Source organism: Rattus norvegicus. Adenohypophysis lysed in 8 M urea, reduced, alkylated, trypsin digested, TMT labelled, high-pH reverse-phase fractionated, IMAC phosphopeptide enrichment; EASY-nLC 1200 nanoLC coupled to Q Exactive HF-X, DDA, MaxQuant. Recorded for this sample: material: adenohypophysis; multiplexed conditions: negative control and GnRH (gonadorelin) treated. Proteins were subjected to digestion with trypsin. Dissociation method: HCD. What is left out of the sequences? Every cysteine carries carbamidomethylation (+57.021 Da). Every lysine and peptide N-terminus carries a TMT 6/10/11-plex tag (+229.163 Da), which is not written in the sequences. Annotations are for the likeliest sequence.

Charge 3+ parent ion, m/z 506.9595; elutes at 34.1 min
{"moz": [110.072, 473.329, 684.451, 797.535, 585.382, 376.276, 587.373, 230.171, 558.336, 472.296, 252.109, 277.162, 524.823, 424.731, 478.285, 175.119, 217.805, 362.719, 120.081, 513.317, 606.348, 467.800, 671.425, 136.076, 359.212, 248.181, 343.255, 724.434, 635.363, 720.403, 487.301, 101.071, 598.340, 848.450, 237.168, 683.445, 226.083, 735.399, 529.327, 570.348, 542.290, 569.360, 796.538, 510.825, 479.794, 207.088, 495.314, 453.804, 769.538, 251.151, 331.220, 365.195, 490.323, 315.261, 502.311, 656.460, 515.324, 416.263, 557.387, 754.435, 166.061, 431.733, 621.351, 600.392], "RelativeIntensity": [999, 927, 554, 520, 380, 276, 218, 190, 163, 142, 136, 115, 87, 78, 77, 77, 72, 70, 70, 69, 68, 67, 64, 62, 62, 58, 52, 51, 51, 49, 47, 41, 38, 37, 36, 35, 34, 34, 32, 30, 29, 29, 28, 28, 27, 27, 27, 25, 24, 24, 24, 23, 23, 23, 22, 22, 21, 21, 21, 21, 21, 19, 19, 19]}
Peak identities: 175.119 is y1 +R, 416.263 is y3 +IQ, 487.301 is y4 +A, 558.336 is y5 +A, 671.425 is y6 +I, 331.220 is b1 +T, 478.285 is b2 +F, 606.348 is b3 +Q, 848.450 is b5 +NQ, 101.071 is imm. Q, 120.081 is imm. F, 230.171 is intact tag
Assignment: TFQNQIAAIQR (good, 90%)
Modifications: only the fixed ones
Molecular formula: C64[13C]4H112N19[15N]O19
Precursor mass error: +3.3 ppm
Explained intensity: 13%
Backbone bonds with an ion: 8 of 10
Apparently also in the isolation window: EIIVLHNPK, charge 3, m/z 507.66; its peaks: 376.276 is y1, 472.296 is b2, 473.329 is y2, 585.382 is b3, 587.373 is y3, 684.451 is b4, 724.434 is y4, 797.535 is b5